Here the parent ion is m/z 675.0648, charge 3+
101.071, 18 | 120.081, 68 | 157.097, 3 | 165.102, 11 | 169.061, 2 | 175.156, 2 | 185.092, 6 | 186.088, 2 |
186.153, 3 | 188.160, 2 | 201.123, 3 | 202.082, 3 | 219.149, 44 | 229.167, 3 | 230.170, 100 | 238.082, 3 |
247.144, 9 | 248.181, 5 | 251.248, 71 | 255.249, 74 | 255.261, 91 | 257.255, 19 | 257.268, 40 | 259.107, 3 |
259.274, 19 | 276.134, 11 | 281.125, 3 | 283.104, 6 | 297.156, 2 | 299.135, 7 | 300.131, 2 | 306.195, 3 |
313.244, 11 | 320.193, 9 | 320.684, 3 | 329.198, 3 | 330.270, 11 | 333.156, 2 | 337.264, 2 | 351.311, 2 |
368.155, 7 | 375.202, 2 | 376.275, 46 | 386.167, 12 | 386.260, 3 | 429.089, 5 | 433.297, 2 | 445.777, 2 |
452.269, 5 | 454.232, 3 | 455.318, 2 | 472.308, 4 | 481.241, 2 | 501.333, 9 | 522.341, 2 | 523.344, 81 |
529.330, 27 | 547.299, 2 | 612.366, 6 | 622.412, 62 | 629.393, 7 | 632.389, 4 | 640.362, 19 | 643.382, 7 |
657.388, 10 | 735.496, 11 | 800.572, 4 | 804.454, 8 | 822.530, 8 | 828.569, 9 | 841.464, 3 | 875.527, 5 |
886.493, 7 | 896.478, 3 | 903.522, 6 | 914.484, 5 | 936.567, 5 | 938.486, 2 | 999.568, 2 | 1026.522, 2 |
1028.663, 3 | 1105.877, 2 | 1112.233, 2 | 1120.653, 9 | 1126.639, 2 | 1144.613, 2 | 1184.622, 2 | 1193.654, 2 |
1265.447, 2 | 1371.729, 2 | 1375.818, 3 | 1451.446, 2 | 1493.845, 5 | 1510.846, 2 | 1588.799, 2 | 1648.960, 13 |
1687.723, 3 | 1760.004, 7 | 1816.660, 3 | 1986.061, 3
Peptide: VFQGNK(tmt)PSNSIVFK(tmt), probability 99%
PTMs: a TMT 6/10/11-plex tag on K6 and a TMT 6/10/11-plex tag on K14 | Backbone bonds with an ion: 9 of 13 | From protein: Glucose-6-phosphate isomerase (A0A3Q2G2P3) | Protein's organism: Cyprinodon variegatus | Observed mass: 2022.173 Da | Order not shown by the fragments: V1-F2, G4-K6, P7-S8
Identified fragments: 230.170 whole tag | 523.344 y2 | 120.081 Imm-F | 622.412 y3 | 376.275 y1 | 219.149 a2 | 529.330 int GNK(tmt) | 101.071 Imm-Q | 1648.960 y11 | 386.167 int PSNS | 735.496 y4 | 657.388 int QGNK(tmt) | 1120.653 y8 | 247.144 b2 | 822.530 y5 | 299.135 int PSN | 1760.004 y12-NH3 | 886.493 b6-NH3 | 903.522 b6 | 936.567 y6 | 875.527 a6 | 452.269 b6^2+ | 281.125 int PSN-H2O | 375.202 b3 | 300.131 int QGN | 333.156 int FQG | 1184.622 b9-NH3

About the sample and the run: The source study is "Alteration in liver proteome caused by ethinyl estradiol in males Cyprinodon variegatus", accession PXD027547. The sample material stems from Cyprinodon variegatus. Recorded for this sample: run type: fraction series; material: liver; sex: male; TMT mix: 5 ethinyl estradiol 100 ng/L pools and 5 solvent control (DMSO) pools; time: 7 days exposure. Proteins were cut into peptides with trypsin. Source instrument: LTQ Orbitrap Elite.